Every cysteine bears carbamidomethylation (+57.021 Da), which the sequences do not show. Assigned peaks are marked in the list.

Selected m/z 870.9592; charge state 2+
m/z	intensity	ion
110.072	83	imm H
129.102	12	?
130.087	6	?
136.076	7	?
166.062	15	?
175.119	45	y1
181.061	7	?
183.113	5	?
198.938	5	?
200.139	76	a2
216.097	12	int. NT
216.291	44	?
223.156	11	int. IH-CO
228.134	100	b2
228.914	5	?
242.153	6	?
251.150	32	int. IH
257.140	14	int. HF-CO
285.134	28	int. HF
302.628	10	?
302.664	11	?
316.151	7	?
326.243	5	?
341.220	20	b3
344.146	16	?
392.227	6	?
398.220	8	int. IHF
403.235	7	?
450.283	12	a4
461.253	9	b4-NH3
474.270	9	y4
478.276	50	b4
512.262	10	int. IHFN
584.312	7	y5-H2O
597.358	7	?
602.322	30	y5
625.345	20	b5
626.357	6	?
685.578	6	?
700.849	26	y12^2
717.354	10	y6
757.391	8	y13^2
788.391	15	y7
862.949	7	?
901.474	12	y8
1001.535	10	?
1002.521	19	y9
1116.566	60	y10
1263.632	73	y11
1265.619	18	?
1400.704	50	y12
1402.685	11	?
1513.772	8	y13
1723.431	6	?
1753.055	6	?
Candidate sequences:
1) NIIHFNTLAN[+0.9840]QAVER (prob. 98%)
Modifications: deamidation on N10
Formula: C76H121N23O24
Share of listed intensity explained: 77%
Cleavages seen: 11 of 14
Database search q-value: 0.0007

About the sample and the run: The sample originates from Brachypodium distachyon. Sample details: material: leaf; health: healthy; extract: co-immunoprecipitation eluate, in-gel trypsin digest. Peptides were generated by digestion with trypsin. Spectra were recorded on Q Exactive HF using HCD fragmentation.